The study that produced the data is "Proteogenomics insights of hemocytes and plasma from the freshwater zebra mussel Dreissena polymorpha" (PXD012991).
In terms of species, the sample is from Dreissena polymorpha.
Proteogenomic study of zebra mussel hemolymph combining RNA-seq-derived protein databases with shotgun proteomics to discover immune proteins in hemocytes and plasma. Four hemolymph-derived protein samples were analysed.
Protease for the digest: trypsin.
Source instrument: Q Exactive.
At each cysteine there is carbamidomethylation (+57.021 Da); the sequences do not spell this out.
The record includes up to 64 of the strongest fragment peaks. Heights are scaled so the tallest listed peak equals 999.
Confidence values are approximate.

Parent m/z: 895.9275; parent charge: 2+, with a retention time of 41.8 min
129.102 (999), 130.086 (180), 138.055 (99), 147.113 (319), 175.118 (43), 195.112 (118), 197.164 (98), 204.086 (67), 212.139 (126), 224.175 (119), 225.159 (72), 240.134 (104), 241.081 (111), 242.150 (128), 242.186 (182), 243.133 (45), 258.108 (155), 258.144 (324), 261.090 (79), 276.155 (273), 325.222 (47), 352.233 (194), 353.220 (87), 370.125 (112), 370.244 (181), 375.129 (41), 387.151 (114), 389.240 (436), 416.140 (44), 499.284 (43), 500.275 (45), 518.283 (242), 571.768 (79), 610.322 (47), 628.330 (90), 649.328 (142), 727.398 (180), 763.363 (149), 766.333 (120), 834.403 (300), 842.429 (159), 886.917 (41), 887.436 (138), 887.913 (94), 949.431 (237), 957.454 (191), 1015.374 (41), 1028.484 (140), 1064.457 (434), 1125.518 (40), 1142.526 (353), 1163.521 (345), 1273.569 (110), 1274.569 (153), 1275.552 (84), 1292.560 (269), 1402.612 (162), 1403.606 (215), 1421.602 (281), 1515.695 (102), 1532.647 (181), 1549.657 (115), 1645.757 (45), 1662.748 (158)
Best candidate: KLQEEVDDANMELEK, confident, 99%
Modified residues: none; Error: +0.0 ppm; Source protein: Myosin motor domain-containing protein (DPMN_026642, A0A9D4RDQ0); Species: Dreissena polymorpha; Order taken from the database: none
Fragment assignments: 129.102 [y1-18], 130.086 [y1-17], 147.113 [y1], 224.175 [b2-18], 225.159 [b2-17], 242.150 [int. LQ], 242.186 [b2], 243.133 [int. EL], 258.108 [int. QE], 258.144 [y2-18], 261.090 [int. ME], 276.155 [y2], 352.233 [b3-18], 353.220 [b3-17], 370.244 [b3], 387.151 [int. QEE], 389.240 [y3], 416.140 [int. DDAN], 499.284 [b4], 500.275 [y4-18], 518.283 [y4], 571.768 [b10^2+], 610.322 [b5-18], 628.330 [b5], 649.328 [y5], 727.398 [b6], 763.363 [y6], 766.333 [y13-18^2+], 834.403 [y7], 842.429 [b7], 886.917 [parent-18^2+], 949.431 [y8], 957.454 [b8], 1028.484 [b9], 1064.457 [y9], 1125.518 [b10-17], 1142.526 [b10], 1163.521 [y10], 1273.569 [b11], 1274.569 [y11-18], 1275.552 [y11-17], 1292.560 [y11], 1402.612 [b12], 1403.606 [y12-18], 1421.602 [y12], 1515.695 [b13], 1532.647 [y13-17], 1549.657 [y13], 1662.748 [y14]